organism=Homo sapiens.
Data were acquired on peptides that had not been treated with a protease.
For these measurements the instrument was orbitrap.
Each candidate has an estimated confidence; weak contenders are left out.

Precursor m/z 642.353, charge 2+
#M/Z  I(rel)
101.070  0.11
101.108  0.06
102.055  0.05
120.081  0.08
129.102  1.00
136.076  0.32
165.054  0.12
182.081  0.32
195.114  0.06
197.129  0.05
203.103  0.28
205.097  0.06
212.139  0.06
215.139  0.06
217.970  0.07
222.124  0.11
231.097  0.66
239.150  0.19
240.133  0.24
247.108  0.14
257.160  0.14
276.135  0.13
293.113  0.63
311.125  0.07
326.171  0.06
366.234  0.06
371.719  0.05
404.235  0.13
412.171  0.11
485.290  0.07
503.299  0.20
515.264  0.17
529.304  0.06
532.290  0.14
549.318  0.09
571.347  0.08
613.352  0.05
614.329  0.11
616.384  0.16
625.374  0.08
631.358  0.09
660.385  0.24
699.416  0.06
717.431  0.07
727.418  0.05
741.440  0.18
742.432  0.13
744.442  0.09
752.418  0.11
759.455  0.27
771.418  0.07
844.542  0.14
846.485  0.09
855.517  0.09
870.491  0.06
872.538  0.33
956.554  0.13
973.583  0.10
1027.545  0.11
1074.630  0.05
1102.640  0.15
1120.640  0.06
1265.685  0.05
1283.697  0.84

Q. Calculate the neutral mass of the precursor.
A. From (m/z − 1.00728) × 2 we get 1282.691 Da.

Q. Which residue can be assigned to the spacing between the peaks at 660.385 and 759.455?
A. The gap equals 99.070 and corresponds to valine (V), which has a residue mass of 99.068.

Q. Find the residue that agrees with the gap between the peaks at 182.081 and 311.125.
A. The residue matching the gap of 129.044 is glutamate (E), residue mass 129.043.

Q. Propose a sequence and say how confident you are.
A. {"KQFQKVITEY": 0.99}

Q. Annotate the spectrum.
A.
- 182.081: y1
- 311.125: y2
- 412.171: y3
- 752.418: y6
- 1027.545: y8
- 257.160: b2
- 404.235: b3
- 532.290: b4
- 660.385: b5
- 759.455: b6
- 872.538: b7
- 973.583: b8
- 1102.640: b9
- 293.113: y2-H2O
- 239.150: b2-H2O
- 240.133: b2-NH3
- 515.264: b4-NH3
- 741.440: b6-H2O
- 742.432: b6-NH3
- 371.719: b6-NH3++
- 855.517: b7-NH3
- 956.554: b8-NH3
- 101.108: a1
- 844.542: a7
- 1074.630: a9
- 1283.697: parent
- 197.129: IT-H2O internal
- 203.103: TE-CO internal
- 215.139: IT internal
- 231.097: TE internal
- 276.135: QF internal
- 503.299: FQKV internal
- 101.070: immonium Q
- 102.055: immonium E
- 120.081: immonium F
- 136.076: immonium Y

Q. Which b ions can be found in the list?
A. b2, b3, b4, b5, b6, b7, b8 and b9.

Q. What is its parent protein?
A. Staphylococcal nuclease domain-containing protein 1 (SND1, Q7KZF4), residues 869 to 878.